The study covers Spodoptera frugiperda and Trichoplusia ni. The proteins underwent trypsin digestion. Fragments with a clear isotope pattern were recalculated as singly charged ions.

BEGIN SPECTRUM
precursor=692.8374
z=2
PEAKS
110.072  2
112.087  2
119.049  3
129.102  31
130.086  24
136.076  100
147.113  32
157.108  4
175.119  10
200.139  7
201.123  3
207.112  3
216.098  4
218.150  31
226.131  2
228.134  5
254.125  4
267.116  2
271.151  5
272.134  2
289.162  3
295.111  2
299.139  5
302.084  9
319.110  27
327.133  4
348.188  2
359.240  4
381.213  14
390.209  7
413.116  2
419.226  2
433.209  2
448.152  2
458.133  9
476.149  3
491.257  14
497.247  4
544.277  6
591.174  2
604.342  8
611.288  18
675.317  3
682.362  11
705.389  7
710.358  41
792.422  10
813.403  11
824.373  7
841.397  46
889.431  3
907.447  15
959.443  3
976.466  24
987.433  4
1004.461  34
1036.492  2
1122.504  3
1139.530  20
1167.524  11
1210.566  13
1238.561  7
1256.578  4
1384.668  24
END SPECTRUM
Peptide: RNPENVMYYAK [secure, 99%]
Modified residues: none; Molecular formula: C61H93N17O18S; Calculated mass: 1383.6605 Da; Mass error: -0.2 ppm; Observed mass: 1383.660 Da; Order not shown by the fragments: R1-N2, P3-E4
What each peak is: 136.08 = imm. Y; 841.40 = b7; 710.36 = b6; 1004.46 = b8; 147.11 = y1; 218.15 = y2; 129.10 = y1-H2O; 976.47 = a8; 1384.67 = parent; 130.09 = y1-NH3; 1139.53 = a9; 611.29 = b5; 381.21 = y3; 1210.57 = y10-H2O; 1167.52 = b9; 813.40 = a7; 682.36 = a6; 200.14 = y2-H2O; 824.37 = b7-NH3; 1238.56 = b10; 544.28 = y4; 271.15 = b2; 299.14 = int. YY-CO; 327.13 = int. YY; 987.43 = b8-NH3; 497.25 = b4; 254.13 = b2-NH3; 675.32 = y5; 201.12 = y2-NH3; 267.12 = int. MY-CO; 295.11 = int. MY; 112.09 = imm. R-NH3